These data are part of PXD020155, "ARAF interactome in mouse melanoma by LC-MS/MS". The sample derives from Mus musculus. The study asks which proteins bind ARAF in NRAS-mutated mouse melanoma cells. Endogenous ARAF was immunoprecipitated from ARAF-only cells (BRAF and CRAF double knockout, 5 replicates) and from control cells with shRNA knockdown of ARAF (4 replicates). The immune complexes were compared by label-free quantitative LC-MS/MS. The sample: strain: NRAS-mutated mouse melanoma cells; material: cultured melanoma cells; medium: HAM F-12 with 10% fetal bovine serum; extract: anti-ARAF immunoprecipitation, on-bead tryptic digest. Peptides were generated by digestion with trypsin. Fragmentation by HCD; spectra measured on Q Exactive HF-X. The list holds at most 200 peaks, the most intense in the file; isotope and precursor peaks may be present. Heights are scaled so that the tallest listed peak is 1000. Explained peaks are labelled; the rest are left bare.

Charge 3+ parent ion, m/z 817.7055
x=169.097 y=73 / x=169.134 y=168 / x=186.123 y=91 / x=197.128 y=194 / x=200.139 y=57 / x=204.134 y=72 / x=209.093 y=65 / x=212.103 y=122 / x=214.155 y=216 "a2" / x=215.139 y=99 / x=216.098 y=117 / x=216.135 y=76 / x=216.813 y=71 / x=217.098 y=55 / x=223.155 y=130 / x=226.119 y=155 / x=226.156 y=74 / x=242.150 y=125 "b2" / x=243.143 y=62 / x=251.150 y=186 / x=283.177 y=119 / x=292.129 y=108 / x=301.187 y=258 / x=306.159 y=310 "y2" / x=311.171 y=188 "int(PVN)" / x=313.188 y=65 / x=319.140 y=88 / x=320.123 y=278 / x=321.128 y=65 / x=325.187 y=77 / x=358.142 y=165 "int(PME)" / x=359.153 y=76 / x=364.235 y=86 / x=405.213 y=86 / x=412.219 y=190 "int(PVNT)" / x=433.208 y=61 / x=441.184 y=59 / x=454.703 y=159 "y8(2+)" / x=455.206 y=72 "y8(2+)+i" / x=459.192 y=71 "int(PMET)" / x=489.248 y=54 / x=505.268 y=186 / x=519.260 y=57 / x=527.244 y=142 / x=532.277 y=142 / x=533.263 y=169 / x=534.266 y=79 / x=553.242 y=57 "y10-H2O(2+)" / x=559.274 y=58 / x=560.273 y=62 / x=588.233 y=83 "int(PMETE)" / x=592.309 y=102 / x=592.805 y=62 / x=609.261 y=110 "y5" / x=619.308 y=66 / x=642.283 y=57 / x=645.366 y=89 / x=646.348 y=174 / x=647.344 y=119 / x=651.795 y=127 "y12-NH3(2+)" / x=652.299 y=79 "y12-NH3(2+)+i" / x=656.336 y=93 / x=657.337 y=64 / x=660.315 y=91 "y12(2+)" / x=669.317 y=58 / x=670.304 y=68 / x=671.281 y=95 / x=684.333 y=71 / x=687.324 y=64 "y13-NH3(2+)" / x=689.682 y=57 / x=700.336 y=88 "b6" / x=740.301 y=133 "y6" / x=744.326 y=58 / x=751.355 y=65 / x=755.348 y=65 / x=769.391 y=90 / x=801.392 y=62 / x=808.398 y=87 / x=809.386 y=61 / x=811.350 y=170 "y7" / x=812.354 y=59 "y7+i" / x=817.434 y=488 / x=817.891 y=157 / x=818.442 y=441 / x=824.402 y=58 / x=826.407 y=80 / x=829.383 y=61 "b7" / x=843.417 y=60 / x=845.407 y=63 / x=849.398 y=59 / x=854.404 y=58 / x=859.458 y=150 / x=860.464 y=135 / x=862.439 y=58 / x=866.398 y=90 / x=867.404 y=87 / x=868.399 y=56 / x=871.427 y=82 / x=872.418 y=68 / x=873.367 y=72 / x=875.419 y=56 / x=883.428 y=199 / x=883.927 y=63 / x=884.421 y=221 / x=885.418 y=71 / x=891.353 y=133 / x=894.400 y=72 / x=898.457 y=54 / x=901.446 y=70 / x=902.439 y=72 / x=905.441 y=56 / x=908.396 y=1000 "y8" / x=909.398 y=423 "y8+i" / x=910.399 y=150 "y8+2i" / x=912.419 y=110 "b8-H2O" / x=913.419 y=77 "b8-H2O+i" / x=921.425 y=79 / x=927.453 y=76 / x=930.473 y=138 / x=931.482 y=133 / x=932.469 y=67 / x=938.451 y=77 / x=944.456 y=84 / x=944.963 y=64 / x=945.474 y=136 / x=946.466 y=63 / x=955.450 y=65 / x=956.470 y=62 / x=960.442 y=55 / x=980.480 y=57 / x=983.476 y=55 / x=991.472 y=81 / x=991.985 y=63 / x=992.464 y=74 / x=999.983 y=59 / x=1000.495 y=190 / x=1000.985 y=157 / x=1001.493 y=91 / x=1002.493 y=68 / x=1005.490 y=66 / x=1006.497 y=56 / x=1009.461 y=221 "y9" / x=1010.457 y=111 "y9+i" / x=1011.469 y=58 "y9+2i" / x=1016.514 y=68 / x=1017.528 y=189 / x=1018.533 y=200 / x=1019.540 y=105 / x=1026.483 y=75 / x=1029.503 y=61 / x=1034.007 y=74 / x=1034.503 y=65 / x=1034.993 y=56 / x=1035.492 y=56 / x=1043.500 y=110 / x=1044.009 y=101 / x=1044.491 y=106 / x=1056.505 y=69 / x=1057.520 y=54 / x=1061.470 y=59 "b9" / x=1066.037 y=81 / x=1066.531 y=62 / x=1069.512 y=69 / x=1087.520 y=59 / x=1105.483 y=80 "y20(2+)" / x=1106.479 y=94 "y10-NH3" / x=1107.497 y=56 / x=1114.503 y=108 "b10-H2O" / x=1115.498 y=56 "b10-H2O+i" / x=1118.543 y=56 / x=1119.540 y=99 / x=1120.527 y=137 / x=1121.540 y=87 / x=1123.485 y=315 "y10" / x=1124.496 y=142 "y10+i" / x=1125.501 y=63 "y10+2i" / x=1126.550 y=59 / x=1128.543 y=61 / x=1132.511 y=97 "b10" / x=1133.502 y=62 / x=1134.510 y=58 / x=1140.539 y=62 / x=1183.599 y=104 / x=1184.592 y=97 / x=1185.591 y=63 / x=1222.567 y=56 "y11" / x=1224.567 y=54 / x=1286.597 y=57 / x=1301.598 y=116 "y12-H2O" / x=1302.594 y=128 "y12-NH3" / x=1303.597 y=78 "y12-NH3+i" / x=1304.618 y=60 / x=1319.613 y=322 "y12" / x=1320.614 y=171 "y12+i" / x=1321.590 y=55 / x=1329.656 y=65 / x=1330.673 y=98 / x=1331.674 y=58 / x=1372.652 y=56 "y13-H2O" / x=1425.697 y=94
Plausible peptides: {"QLPMETETMAPVNTPAMSTDMR": "high, 90%"}
Mods: none | Calculated mass: 2450.0950 Da | Explained intensity: 32% | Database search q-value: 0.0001 | Stretches of unproven order: Q1-L2, P3-T6, T8-M9, S18-D20, M21-R22